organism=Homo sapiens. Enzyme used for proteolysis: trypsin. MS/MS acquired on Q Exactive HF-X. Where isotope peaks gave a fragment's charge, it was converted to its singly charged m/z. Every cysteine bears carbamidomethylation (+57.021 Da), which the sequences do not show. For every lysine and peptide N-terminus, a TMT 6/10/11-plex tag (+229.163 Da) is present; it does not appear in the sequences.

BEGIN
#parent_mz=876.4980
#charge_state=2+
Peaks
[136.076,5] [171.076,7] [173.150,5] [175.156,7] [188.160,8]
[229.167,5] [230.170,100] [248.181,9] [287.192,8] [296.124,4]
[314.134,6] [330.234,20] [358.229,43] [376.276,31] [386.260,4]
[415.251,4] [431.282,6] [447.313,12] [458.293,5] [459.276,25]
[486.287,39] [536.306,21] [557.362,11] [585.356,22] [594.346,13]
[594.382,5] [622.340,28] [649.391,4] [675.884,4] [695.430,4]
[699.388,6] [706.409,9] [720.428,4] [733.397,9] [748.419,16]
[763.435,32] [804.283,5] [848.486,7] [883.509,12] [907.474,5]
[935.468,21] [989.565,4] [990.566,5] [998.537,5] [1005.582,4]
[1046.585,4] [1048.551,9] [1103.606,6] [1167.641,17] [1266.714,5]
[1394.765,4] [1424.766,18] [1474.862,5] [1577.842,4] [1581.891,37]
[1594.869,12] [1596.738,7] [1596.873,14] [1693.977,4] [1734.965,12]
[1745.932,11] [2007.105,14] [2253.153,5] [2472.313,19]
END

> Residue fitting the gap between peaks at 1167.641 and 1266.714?
The spacing of 99.073 matches valine (V), whose residue mass is 99.068.

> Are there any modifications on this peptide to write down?
None to report.

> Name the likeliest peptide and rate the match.
QQVYQLGGICK
Conf.: very strong

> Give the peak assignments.
230.170 -> cleaved tag | 358.229 -> b1 | 486.287 -> b2 | 763.435 -> y5 | 376.276 -> y1 | 585.356 -> b3 | 536.306 -> y2 | 330.234 -> a1 | 1167.641 -> y8 | 748.419 -> b4 | 557.362 -> a3 | 706.409 -> y4 | 1103.606 -> b8 | 458.293 -> a2 | 990.566 -> b6 isotope | 136.076 -> immonium Y | 1266.714 -> y9 | 1046.585 -> b7 | 1394.765 -> y10 | 989.565 -> b6 | 720.428 -> a4 | 649.391 -> y3

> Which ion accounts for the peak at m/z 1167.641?
The peak at m/z 1167.641 belongs to y8, i.e. the last 8 residues (YQLGGICK), charge 1+.